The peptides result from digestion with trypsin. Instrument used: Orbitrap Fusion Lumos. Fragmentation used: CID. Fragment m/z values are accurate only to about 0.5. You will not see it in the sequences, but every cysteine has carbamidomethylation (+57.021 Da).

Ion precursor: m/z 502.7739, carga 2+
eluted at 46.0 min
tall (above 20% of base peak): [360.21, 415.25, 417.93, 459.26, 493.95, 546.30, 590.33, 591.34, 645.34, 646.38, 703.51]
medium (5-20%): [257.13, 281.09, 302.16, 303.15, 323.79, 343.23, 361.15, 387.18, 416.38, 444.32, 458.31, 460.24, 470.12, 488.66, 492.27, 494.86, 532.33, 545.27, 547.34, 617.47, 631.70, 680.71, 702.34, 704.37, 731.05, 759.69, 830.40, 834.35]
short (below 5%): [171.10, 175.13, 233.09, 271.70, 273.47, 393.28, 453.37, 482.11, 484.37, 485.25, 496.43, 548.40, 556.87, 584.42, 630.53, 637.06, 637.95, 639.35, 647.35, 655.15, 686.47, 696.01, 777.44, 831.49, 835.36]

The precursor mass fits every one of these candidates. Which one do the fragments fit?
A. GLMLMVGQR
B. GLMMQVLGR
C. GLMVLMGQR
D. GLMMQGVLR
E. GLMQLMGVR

Option A. b and y ions that find a matching peak: 15 for A, 8 for B, 11 for C, 9 for D and 8 for E.

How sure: confident, 99%
Assigned peaks: [(171.10, "b2+"), (175.13, "y1+"), (302.16, "b3+"), (303.15, "y2+"), (360.21, "y3+"), (361.15, "y3+ isotope"), (415.25, "b4+"), (416.38, "b4+ isotope"), (417.93, "y7++"), (459.26, "y4+"), (460.24, "y4+ isotope"), (493.95, "precursor-H2O++"), (546.30, "b5+"), (547.34, "b5+ isotope"), (590.33, "y5+"), (591.34, "y5+ isotope"), (645.34, "b6+"), (646.38, "b6+ isotope"), (702.34, "b7+"), (703.51, "y6+"), (704.37, "y6+ isotope"), (830.40, "b8+"), (831.49, "b8+ isotope"), (834.35, "y7+"), (835.36, "y7+ isotope")]